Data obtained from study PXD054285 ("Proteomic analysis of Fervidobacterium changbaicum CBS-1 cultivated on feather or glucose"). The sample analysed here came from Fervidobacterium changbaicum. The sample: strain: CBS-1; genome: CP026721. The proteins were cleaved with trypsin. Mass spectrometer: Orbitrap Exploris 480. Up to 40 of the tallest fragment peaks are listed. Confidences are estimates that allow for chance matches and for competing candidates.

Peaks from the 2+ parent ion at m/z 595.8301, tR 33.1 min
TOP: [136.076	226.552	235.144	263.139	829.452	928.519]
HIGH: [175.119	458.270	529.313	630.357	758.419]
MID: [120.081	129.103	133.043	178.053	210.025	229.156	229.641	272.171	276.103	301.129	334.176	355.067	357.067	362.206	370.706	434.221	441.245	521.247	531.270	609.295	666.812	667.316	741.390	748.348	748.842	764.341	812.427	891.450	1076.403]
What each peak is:
y8: 829.452
b2: 263.139
a2: 235.144
Imm-Y: 136.076
y9: 928.519
y6: 630.357
y7: 758.419
y1: 175.119
y4: 458.270
y5: 529.313
b3: 362.206
b8-H2O: 812.427
int(YVA): 334.176
y7-NH3: 741.390
y4-NH3: 441.245
y7-H2O²⁺: 370.706
Candidate: VYVAQTAPSVR
How sure: 0.99
Elemental formula: C53H87N15O16; Precursor error: +0.1 ppm; Backbone bonds with an ion: 7 of 10; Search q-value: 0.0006; Source protein: 4Fe-4S dicluster domain-containing protein (CBS1_09600, A0ABX5QU33); Organism: Fervidobacterium changbaicum; Measured neutral mass: 1189.646 Da